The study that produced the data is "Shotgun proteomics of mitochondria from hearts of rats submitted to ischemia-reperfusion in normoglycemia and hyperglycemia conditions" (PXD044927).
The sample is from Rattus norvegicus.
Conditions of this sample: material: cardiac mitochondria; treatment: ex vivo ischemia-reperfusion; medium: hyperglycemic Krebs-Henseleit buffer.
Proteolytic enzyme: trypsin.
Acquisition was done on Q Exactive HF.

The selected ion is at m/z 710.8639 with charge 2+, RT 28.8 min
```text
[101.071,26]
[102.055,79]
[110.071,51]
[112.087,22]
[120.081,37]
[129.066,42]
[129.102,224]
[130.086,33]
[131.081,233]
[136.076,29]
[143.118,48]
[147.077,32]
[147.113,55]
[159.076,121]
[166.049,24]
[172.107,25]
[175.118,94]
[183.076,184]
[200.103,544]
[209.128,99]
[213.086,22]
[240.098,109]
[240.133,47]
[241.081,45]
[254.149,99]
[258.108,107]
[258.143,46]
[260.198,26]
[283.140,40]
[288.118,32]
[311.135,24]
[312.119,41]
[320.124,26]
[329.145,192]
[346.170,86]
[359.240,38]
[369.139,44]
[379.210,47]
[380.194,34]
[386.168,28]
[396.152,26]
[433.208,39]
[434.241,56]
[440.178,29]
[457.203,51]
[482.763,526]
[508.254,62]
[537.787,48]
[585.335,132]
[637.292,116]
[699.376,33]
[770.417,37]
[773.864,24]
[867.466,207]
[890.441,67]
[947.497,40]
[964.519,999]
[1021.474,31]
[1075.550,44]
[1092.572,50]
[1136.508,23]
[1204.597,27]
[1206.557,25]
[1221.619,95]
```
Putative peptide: AQEQPPANPEALR (0.99)
Formula: C60H97N19O21 | Matched intensity: 67% | Cleavages seen: 9 of 12 | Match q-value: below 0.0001 | Protein match: Proline dehydrogenase (Prodh, F1MAR6) | Location: 52-64 | Organism: Rattus norvegicus | Order not shown by the fragments: A1-Q2, P9-E10, A11-L12
Fragment annotation:
y1 175.12
y3 359.24
y5 585.34
y6 699.38
y7 770.42
y8 867.47
y8++ 434.24
y9 964.52
y9++ 482.76
y10 1092.57
y11 1221.62
b2 200.10
b3 329.15
b4 457.20
y9-NH3 947.50
y10-NH3 1075.55
y10-H2O++ 537.79
y11-NH3 1204.60
b2-NH3 183.08
b3-H2O 311.14
b3-NH3 312.12
b4-NH3 440.18
a2 172.11
internal-QE-H2O 240.10
internal-QE 258.11
internal-PAN 283.14
internal-PPAN 380.19
internal-QEQ 386.17
Q immonium 101.07
E immonium 102.06
R-NH3 immonium 112.09